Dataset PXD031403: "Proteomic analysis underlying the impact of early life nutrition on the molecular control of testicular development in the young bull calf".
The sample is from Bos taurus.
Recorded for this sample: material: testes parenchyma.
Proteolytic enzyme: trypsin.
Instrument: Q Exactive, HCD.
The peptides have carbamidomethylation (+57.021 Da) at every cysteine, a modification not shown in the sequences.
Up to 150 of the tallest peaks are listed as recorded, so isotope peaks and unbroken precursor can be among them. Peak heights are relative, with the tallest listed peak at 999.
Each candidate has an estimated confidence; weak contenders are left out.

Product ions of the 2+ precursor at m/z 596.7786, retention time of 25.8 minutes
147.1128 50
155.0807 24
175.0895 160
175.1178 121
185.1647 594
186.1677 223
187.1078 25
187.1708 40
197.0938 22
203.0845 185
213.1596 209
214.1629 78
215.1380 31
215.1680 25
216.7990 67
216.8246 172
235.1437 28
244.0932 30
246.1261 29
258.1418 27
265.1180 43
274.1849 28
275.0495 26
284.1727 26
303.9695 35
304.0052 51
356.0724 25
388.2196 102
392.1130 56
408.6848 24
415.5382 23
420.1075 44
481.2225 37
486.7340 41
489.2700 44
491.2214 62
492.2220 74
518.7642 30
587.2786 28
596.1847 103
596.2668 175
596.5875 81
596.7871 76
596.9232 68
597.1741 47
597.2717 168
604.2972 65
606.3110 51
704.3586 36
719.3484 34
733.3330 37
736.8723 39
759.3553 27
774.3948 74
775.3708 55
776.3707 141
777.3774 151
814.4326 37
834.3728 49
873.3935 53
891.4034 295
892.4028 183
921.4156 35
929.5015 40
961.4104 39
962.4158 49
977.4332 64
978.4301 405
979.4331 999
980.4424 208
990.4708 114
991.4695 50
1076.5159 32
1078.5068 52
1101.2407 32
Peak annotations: 147.1128 [y1], 388.2196 [y4], 489.2700 [y5], 604.2972 [y6], 733.3330 [y7], 834.3728 [y8], 891.4034 [y9], 990.4708 [y10], 203.0845 [b2], 408.6848 [y8-H2O(2+)], 873.3935 [y9-H2O], 486.7340 [y10-H2O(2+)], 175.0895 [a2], 892.4028 [y9 13C], 991.4695 [y10 13C]
Assignment: AMVGTEDTPGSK
Certainty: 0.99
Other candidates: none in contention
Modifications: none | Monoisotopic mass: 1191.5442 Da | Precursor mass error: -1.3 ppm | Explained intensity: 20% | Protein match: Solute carrier organic anion transporter family member (SLCO2B1, A0AAA9SAU6) | Residues: 29-40 | Taxon: Bos taurus | Neutral mass: 1191.543 Da